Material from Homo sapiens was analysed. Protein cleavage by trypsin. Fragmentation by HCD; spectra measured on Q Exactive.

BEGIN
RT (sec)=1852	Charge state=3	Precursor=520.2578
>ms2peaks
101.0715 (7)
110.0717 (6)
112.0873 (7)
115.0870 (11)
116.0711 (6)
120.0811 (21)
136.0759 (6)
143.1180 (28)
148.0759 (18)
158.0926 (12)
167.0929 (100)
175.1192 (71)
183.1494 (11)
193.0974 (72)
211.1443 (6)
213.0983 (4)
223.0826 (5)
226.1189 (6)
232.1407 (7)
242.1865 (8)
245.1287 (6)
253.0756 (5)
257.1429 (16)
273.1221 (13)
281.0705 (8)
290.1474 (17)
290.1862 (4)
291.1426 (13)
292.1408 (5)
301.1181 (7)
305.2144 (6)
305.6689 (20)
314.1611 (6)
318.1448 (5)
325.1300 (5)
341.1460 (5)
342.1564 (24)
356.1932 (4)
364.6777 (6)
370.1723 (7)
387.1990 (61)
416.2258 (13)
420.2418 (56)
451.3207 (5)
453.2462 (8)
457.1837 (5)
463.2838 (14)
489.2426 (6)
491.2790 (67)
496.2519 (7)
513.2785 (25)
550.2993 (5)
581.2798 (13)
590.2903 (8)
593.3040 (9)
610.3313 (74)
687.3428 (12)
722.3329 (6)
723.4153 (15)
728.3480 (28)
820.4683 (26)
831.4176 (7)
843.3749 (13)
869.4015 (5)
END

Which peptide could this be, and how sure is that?
[TMTpro]-DAPQDFH[Carbamidomethyl]PDR
Assignment confidence: fairly confident, 90%
Competing matches: none

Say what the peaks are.
y1 175.1192; y2 290.1474; y3 387.1990; y4 581.2798; y4^2+ 291.1426; y5 728.3480; y5^2+ 364.6777; y6 843.3749; b1 420.2418; b2 491.2790; b5 831.4176; y1-NH3 158.0926; y2-NH3 273.1221; y3-NH3 370.1723; a2 463.2838; int. PQD 341.1460; int. DFH[Carbamidomethyl] 457.1837; imm. Q 101.0715; imm. H 110.0717; imm. R-NH3 112.0873; imm. F 120.0811; tag ion 305.2144

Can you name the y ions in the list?
y1, y2, y3, y4, y5 and y6.

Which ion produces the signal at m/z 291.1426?
The m/z 291.1426 peak is y4^2+, meaning the last 4 residues (HPDR), charge 2+.